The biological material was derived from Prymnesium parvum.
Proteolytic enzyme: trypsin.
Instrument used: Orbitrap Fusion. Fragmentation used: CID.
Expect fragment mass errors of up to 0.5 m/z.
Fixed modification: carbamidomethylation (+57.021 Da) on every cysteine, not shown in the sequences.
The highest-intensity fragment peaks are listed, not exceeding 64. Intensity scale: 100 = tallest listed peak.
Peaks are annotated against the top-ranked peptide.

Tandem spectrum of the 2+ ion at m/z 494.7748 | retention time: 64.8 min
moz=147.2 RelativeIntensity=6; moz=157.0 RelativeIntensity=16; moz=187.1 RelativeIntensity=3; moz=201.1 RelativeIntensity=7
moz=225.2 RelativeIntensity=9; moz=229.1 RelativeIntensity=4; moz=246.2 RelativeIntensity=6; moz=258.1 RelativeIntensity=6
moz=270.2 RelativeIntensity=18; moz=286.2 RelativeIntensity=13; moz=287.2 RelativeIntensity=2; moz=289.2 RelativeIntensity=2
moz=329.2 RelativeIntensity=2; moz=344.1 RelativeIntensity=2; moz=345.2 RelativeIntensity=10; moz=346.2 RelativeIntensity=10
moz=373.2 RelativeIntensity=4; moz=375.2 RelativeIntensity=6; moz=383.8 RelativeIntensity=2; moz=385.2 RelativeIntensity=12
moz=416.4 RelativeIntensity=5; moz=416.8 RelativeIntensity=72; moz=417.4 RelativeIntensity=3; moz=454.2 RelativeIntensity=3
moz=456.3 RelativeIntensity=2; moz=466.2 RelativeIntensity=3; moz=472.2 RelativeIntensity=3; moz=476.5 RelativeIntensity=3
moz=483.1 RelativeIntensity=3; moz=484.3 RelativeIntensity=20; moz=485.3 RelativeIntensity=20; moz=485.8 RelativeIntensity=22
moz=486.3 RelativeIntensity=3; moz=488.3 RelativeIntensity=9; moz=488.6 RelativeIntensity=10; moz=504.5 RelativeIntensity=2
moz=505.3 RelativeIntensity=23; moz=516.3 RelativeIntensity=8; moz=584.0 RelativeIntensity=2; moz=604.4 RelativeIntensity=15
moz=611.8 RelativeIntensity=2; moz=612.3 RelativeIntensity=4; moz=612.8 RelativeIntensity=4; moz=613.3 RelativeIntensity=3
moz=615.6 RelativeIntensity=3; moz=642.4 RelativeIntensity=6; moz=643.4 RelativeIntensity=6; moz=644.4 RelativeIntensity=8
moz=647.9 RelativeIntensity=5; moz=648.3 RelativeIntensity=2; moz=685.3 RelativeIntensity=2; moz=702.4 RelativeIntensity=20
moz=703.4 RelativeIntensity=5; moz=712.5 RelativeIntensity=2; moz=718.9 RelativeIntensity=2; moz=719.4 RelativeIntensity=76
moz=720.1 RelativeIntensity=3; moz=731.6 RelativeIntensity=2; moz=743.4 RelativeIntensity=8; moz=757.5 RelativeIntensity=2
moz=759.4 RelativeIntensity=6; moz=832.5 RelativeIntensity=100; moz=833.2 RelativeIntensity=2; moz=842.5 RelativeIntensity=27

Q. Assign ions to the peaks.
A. 147.2 (y1) | 157.0 (b2) | 246.2 (y2) | 270.2 (b3) | 345.2 (y3) | 385.2 (b4) | 416.8 (y7^2) | 456.3 (a5) | 484.3 (b5) | 485.8 (precursor-H2O^2) | 488.3 (y4-NH3) | 505.3 (y4) | 604.4 (y5) | 644.4 (b6) | 702.4 (y6-NH3) | 703.4 (y6-NH3 13C) | 719.4 (y6) | 743.4 (b7) | 832.5 (y7) | 842.5 (b8)

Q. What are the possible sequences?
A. GVIDVCVVK [99%]

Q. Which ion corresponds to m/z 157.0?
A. The signal at m/z 157.0 is annotated b2: the first 2 residues (GV), charge 1+.

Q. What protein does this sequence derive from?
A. Uncharacterized protein (AB1Y20_020027, A0AB34JTE3), residues 299 to 307.

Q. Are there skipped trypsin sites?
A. There are none.

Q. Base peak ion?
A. The identity of the m/z 832.5 peak is y7: the last 7 residues (IDVCVVK), charge 1+.